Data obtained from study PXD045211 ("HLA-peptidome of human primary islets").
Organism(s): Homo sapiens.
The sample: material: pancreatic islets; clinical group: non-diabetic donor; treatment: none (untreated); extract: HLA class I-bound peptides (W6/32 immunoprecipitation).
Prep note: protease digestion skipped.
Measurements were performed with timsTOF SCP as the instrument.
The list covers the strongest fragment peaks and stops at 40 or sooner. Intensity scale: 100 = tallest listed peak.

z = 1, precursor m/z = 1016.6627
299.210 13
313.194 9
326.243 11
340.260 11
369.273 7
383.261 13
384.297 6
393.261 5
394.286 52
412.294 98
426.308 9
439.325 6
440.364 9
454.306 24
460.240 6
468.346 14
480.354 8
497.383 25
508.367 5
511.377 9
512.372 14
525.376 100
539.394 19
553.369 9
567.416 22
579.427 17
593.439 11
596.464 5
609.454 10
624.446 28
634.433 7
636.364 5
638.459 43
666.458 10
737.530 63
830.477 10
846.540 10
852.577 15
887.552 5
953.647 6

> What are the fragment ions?
846.540 (y7), 299.210 (b3 +VAK), 412.294 (b4 +L), 525.376 (b5 +I), 638.459 (b6 +L), 737.530 (b7 +V), 394.286 (b4-H2O), 384.297 (a4), 497.383 (a5), 326.243 (internal ILV), 340.260 (internal LIL), 426.308 (internal AKLI), 439.325 (internal LILV)

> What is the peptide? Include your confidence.
VAKLILVNF - firm

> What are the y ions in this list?
y7.

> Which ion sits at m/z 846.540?
The annotation at m/z 846.540 is y7, which stands for the last 7 residues (KLILVNF), charge 1+.